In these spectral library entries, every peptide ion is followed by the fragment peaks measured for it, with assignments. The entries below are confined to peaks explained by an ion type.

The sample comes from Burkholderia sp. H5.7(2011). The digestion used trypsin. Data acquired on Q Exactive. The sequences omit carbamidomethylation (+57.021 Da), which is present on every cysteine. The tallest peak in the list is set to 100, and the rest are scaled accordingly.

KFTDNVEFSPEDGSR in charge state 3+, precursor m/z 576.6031
- 120.081; 73% <immonium F>
- 157.098; 4% <int. SP-CO>
- 158.093; 3% <y1-NH3>
- 175.119; 12% <y1>
- 185.092; 4% <int. SP>
- 199.108; 7% <int. PE-CO>
- 207.113; 7% <int. FS-CO>
- 227.103; 6% <int. PE>
- 235.107; 7% <int. FS>
- 262.152; 4% <y2>
- 319.173; 42% <y3>
- 321.647; 4% <y6-H2O^2>
- 330.651; 61% <y6^2>
- 342.130; 4% <int. PED>
- 374.167; 9% <y7^2>
- 377.216; 4% <b3>
- 430.193; 5% <int. TDNV>
- 434.200; 27% <y4>
- 492.244; 7% <b4>
- 545.233; 5% <y5-H2O>
- 563.243; 29% <y5>
- 589.261; 17% <b5-NH3>
- 606.289; 19% <b5>
- 642.283; 3% <y6-H2O>
- 643.267; 5% <y6-NH3>
- 660.296; 100% <y6>
- 677.363; 7% <a6>
- 687.346; 4% <b6-H2O>
- 688.333; 9% <b6-NH3>
- 705.359; 26% <b6>
- 747.328; 34% <y7>
- 806.407; 4% <a7>
- 816.395; 5% <b7-H2O>
- 834.400; 35% <b7>
- 876.388; 6% <y8-H2O>
- 894.396; 34% <y8>
- 963.456; 4% <b8-H2O>
- 981.467; 10% <b8>
- 1005.419; 4% <y9-H2O>
- 1068.495; 3% <b9>
Est. probability: 99%